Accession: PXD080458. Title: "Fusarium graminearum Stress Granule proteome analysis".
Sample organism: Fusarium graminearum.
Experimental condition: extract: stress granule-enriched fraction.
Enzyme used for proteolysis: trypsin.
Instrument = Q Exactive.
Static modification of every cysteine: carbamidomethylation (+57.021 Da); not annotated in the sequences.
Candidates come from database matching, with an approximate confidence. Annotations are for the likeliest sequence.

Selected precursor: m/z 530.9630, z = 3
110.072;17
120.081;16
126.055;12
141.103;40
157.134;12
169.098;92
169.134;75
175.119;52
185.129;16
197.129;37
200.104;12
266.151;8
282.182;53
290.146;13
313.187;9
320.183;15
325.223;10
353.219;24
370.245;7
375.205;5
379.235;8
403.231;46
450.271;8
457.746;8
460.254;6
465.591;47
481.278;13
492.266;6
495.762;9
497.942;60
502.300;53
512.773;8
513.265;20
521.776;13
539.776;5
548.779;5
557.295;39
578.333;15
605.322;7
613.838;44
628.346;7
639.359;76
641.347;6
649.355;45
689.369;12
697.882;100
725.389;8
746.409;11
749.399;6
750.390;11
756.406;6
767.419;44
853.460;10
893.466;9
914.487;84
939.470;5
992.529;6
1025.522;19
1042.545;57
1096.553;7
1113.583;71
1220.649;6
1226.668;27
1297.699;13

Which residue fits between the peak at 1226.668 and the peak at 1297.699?
Observed 71.031, residue mass 71.037, matched to alanine (A).

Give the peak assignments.
175.119  y1
290.146  y2
403.231  y3
502.300  y4
639.359  y5
320.183  y5(2+)
767.419  y6
914.487  y7
457.746  y7(2+)
1042.545  y8
521.776  y8(2+)
1113.583  y9
557.295  y9(2+)
1226.668  y10
613.838  y10(2+)
1297.699  y11
649.355  y11(2+)
697.882  y12(2+)
465.591  y12(3+)
746.409  y13(2+)
497.942  y13(3+)
197.129  b2
750.390  y6-NH3
375.205  y6-H2O(2+)
1025.522  y8-NH3
512.773  y8-H2O(2+)
513.265  y8-NH3(2+)
1096.553  y9-NH3
548.779  y9-NH3(2+)
605.322  y10-NH3(2+)
689.369  y12-NH3(2+)
169.134  a2
141.103  internal PA-CO
157.134  internal AL-CO
169.098  internal PA
185.129  internal AL
200.104  internal AQ
266.151  internal PPA
282.182  internal PAL
313.187  internal LAQ
353.219  internal PALA
379.235  internal PPAL
450.271  internal PPALA
460.254  internal LAQF
481.278  internal PALAQ
578.333  internal PPALAQ
628.346  internal PALAQF
110.072  immonium H
120.081  immonium F

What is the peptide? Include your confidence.
1. VPPALAQFQHVLDR: 0.99